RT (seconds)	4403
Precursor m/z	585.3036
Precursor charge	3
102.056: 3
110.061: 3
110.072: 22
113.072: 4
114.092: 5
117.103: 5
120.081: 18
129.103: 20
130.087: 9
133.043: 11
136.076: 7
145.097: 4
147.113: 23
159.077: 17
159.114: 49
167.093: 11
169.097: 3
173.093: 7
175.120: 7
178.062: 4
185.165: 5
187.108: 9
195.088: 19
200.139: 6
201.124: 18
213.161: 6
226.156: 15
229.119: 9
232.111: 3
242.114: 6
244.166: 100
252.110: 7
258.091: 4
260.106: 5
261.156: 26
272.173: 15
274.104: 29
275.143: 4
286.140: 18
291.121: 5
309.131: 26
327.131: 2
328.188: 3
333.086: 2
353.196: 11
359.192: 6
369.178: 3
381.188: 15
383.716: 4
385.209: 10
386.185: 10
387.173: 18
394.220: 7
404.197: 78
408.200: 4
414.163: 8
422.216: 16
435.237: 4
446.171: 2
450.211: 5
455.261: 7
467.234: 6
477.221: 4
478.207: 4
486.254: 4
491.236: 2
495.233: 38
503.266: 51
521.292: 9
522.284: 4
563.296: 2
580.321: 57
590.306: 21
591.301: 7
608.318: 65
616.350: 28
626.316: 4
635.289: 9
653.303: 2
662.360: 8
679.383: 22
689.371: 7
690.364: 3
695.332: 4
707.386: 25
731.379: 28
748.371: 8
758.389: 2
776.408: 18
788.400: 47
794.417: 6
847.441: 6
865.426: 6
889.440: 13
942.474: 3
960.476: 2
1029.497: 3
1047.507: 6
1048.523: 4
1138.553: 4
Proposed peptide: SVGHNLVSATGDIVC[Carbamidomethyl]PK (0.99)
Monoisotopic mass: 1752.8829 Da
Precursor error: +3.5 ppm
Explained intensity: 81%
Backbone bonds with an ion: 14 of 16
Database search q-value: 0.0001
Source protein: Uncharacterized protein (HMPREF9195_00962, A0AA87NMW7)
Location: 12-28
Measured neutral mass: 1752.889 Da
Peak labels: y1 = 147.11; y2 = 244.17; y3 = 404.20; y4 = 503.27; y5 = 616.35; y6 = 731.38; y7 = 788.40; y8 = 889.44; y9 = 960.48; y10 = 1047.51; b2 = 187.11; b4 = 381.19; b5 = 495.23; b6 = 608.32; b7 = 707.39; b8 = 794.42; b12 = 1138.55; b13++ = 626.32; y1-H2O = 129.10; y1-NH3 = 130.09; y2-H2O = 226.16; y3-H2O = 386.19; y3-NH3 = 387.17; y9-H2O = 942.47; y10-H2O = 1029.50; b2-H2O = 169.10; b5-H2O = 477.22; b5-NH3 = 478.21; b6-H2O = 590.31; b7-H2O = 689.37; b7-NH3 = 690.36; b8-H2O = 776.41; b9-H2O = 847.44; a2 = 159.11; a4 = 353.20; a5 = 467.23; a6 = 580.32; internal-AT-CO = 145.10; internal-SA = 159.08; internal-GH-CO = 167.09; internal-AT = 173.09; internal-LV-CO = 185.17; internal-GH = 195.09; internal-DI-CO = 201.12; internal-LV = 213.16; internal-DI = 229.12; internal-VC[Carbamidomethyl]-CO = 232.11; internal-HN = 252.11; internal-C[Carbamidomethyl]P = 258.09; internal-VC[Carbamidomethyl] = 260.11; internal-TGD = 274.10; internal-GDI = 286.14; internal-GHN = 309.13; internal-DIV = 328.19; internal-VSAT = 359.19; internal-GDIV = 385.21; internal-VGHN = 408.20; internal-GHNL = 422.22; immonium H = 110.07; immonium C(cam) = 133.04

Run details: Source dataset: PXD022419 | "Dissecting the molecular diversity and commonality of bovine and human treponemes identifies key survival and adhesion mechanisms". Sample conditions: organism: Treponema sp. T19; material: cell pellet. The protease here was trypsin. Measurements were performed with Q Exactive as the instrument.